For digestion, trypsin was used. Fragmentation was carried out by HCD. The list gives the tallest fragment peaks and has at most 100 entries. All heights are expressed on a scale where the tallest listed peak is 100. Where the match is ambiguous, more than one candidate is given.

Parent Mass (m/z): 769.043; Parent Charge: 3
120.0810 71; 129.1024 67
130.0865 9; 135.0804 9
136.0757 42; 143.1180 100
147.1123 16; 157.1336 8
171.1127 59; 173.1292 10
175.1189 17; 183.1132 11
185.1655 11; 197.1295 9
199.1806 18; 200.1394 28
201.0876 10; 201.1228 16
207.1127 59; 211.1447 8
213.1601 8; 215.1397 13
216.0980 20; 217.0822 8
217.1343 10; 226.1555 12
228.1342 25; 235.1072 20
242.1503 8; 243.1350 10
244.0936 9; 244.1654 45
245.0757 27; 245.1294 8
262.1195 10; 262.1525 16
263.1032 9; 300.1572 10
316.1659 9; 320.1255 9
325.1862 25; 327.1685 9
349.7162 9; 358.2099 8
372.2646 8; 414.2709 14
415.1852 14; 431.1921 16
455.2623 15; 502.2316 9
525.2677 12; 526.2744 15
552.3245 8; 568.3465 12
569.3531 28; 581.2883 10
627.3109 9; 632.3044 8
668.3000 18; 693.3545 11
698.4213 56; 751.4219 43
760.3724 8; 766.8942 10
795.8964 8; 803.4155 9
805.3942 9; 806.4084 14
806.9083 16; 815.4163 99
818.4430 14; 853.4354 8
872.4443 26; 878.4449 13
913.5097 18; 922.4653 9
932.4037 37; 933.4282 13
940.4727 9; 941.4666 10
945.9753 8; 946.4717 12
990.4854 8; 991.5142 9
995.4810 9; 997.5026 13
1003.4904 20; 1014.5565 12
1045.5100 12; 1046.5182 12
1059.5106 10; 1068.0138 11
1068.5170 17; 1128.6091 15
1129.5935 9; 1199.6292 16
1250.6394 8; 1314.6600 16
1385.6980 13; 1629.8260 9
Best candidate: unidentified